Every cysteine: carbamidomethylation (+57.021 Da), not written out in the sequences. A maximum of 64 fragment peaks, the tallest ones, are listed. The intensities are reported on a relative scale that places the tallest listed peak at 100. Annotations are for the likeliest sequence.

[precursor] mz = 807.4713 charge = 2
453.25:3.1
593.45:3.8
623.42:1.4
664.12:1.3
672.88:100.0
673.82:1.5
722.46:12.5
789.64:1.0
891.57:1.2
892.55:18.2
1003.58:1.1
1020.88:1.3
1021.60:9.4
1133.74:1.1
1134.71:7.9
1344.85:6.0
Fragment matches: y4 453.25, b6 593.45, y12 2+ 672.88, b7 722.46, y8 892.55, y9-H2O 1003.58, y9 1021.60, y10 1134.71, y12 1344.85
Candidates, best first: {"GLVPIIEPEVNINAK(+8.01)": "90%"}
Modifications: a heavy SILAC label on K15
Formula: C67[13C]6H124N16[15N]2O22
Calculated mass: 1612.9280 Da
Precursor mass error: +0.1 ppm
Share of listed intensity explained: 95%
Backbone bonds with an ion: 5 of 14
Source protein: Fructose-bisphosphate aldolase class 1 (fda, A6QK93)
Protein positions: 169-183
Species: Staphylococcus aureus
Neutral mass: 1612.928 Da
Stretches of unproven order: G1-V3, P4-I5, P8-N11, I12-K15

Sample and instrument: The origin of the sample is Staphylococcus aureus subsp. aureus str. Newman. Sample details: strain: Newman; material: cells; medium: chemically defined medium without methionine; treatment: methionine addition after methionine deprivation; dose: 10 mM methionine. Cleaved with trypsin. Fragments were measured at unit resolution, so match them within 0.5 m/z.